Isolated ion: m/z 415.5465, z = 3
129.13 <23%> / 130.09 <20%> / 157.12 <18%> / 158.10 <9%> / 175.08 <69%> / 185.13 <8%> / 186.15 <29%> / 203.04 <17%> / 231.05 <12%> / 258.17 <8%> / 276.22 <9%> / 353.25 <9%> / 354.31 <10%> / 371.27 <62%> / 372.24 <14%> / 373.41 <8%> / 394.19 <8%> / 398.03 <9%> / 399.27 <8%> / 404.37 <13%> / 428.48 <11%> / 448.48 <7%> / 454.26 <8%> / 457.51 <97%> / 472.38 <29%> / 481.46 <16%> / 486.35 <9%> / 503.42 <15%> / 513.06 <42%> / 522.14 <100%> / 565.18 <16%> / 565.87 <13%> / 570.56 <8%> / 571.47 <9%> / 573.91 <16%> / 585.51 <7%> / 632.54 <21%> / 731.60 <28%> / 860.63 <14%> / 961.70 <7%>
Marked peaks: 175.08 -> y1 +R, 371.27 -> y3 +PV, 472.38 -> y4 +T, 571.47 -> y5 +V, 457.51 -> y8++ +GRE, 522.14 -> y9++ +E, 565.18 -> y10++ +S, 203.04 -> b2 +DS, 486.35 -> b9++, 157.12 -> y1-H2O, 353.25 -> y3-H2O, 354.31 -> y3-NH3, 454.26 -> y4-H2O, 448.48 -> y8-H2O++, 513.06 -> y9-H2O++, 185.13 -> b2-H2O, 372.24 -> y3 isotope
ID: DSEGREVTPVR
Probability: 99%
Modifications: none; Chemical formula: C50H85N17O20; Mass error: +1.6 ppm; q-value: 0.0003; Residues whose order the peaks leave open: G4-E6

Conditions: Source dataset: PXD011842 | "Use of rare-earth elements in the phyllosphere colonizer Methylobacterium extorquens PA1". Organism of origin: Methylorubrum extorquens PA1. Conditions of this sample: strain: PA1; material: bacterial cells. Proteolysis was carried out with trypsin. Spectra from Orbitrap Fusion, fragmentation method HCD. The fragment scans are low resolution (about ±0.5 m/z).